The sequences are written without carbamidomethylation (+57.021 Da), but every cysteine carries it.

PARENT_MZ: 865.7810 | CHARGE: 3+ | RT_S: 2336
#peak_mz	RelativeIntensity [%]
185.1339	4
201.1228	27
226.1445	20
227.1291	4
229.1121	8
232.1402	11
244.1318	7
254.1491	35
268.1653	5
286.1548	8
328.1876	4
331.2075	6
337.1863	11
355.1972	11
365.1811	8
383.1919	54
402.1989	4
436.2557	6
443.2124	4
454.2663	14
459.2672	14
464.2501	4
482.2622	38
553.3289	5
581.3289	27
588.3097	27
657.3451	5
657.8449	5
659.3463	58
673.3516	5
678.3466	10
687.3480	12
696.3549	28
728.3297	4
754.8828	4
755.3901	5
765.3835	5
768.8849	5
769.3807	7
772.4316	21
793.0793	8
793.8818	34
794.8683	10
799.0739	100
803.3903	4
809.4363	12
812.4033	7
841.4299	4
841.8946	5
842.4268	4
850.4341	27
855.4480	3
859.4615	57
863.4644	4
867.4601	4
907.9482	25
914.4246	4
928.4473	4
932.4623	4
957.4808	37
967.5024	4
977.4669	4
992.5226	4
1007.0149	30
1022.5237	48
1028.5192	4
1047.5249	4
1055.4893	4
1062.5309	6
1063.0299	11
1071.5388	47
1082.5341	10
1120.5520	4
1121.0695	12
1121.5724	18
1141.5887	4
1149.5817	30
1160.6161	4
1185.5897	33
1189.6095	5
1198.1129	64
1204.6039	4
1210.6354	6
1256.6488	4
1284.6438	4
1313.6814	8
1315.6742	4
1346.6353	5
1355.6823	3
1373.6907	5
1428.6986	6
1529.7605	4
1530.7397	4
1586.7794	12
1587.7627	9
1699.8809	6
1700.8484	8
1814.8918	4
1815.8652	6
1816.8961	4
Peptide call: SLPGVEVVDLGTDKYYSIAEQVGR [confident]
Elemental formula: C115H183N29O39
Calculated monoisotopic mass: 2594.3228 Da
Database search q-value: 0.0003
Ion assignments: b2 201.12, y2 232.14, int PGV 254.15, int LPG 268.17, int VEV 328.19, y3 331.21, b4-H2O 337.19, b4 355.20, int PGVE 383.19, int GTDK 402.20, b5-H2O 436.26, int EVVD 443.21, b5 454.27, y4 459.27, int PGVEV 482.26, int PGVEVV 581.33, y5 588.31, y11++ 657.35, y11++ 13C 657.84, y6 659.35, y13++ 765.38, y7 772.43, y22+++ 799.07, y15-H2O++ 841.43, y15++ 850.43, y8 859.46, y16++ 907.95, y17++ 957.48, y18++ 1007.01, y9 1022.52, y19-H2O++ 1062.53, y19-NH3++ 1063.03, y19++ 1071.54, y20++ 1121.07, y20++ 13C 1121.57, y21++ 1149.58, y10 1185.59, y22++ 1198.11, y11 1313.68, y12 1428.70, y13 1529.76, y14 1586.78, y16 1814.89

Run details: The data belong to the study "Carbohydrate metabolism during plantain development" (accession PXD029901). The material is from Musa AAB Group. Digestion was done with trypsin. Analysis was carried out on Q Exactive.